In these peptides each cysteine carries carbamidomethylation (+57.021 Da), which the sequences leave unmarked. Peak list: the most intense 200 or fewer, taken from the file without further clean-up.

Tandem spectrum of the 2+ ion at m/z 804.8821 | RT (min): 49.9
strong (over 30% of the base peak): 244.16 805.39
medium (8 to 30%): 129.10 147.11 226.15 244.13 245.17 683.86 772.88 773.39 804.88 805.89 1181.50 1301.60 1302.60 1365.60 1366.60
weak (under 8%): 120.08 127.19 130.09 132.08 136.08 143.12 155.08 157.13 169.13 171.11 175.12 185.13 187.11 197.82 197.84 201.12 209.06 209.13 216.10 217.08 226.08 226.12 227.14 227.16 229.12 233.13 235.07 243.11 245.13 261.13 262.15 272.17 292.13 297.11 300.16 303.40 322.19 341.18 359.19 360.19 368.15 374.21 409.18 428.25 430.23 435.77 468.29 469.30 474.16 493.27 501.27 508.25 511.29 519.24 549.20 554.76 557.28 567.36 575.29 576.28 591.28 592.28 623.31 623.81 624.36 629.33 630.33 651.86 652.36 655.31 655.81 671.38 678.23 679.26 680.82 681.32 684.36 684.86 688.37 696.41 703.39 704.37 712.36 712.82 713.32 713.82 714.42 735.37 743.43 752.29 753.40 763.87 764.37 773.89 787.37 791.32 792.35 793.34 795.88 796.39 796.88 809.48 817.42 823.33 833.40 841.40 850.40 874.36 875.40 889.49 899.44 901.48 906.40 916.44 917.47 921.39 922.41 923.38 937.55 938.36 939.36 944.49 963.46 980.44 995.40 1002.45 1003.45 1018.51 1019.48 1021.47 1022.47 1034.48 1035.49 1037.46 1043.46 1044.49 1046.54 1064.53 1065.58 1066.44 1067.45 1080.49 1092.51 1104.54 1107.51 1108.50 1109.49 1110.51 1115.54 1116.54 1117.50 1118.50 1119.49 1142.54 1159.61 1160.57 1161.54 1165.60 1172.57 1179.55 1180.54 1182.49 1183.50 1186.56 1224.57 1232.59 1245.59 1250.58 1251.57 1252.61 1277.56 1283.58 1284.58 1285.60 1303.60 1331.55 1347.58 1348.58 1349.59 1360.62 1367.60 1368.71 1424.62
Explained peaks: 129.10 y1-H2O, 130.09 y1-NH3, 147.11 y1, 157.13 a2, 185.13 b2, 201.12 int(ID-CO), 226.15 y2-H2O, 227.14 y2-NH3, 227.16 y2-H2O iso1, 229.12 int(ID), 233.13 int(M[Oxidation]I-CO), 244.13 int(DK), 244.16 y2, 245.13 int(DK) iso1, 245.17 y2 iso1, 261.13 int(M[Oxidation]I), 300.16 b3, 341.18 y3-H2O, 359.19 y3, 360.19 y3 iso1, 428.25 b4, 430.23 y4, 501.27 y5, 519.24 b9(2+), 554.76 b10(2+), 557.28 b5-H2O, 575.29 b5, 623.31 y12-CH4SO(2+), 623.81 y12-CH4SO(2+) iso1, 629.33 y7, 655.31 y12(2+), 655.81 y12(2+) iso1, 680.82 y13-CH4SO(2+), 681.32 y13-CH4SO(2+) iso1, 688.37 b6, 712.82 y13(2+), 713.32 y13(2+) iso1, 772.88 prec-CH4SO(2+), 773.39 prec-CH4SO(2+) iso1, 773.89 prec-CH4SO(2+) iso2, 792.35 y8, 793.34 y8 iso1, 795.88 prec-H2O(2+), 796.39 prec-H2O(2+) iso1, 804.88 prec(2+), 817.42 b7, 916.44 b8-CH4SO, 921.39 y9, 980.44 b8, 1034.48 y10, 1035.49 y10 iso1, 1037.46 b9, 1108.50 b10, 1115.54 b11-CH4SO, 1116.54 b11-CH4SO iso1, 1161.54 b11-H2O, 1179.55 b11, 1181.50 y11, 1182.49 y11 iso1, 1183.50 y11 iso2, 1250.58 b12, 1301.60 b13-CH4SO, 1302.60 b13-CH4SO iso1, 1303.60 b13-CH4SO iso2, 1347.58 b13-H2O, 1348.58 b13-H2O iso1, 1349.59 b13-H2O iso2, 1365.60 b13, 1366.60 b13 iso1, 1367.60 b13 iso2, 1424.62 y13
Candidate: AIDKM[Oxidation]IEM[Dioxidation]GAAADPK [90%]
Mods: oxidation on M5 and dioxidation on M8; Calculated mass: 1607.7535 Da; Mass error: -2.4 ppm; Matched intensity: 64%; Backbone bonds with an ion: 13 of 14; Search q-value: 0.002

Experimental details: Enzymatic digestion was performed using trypsin. MS/MS fragmentation: HCD.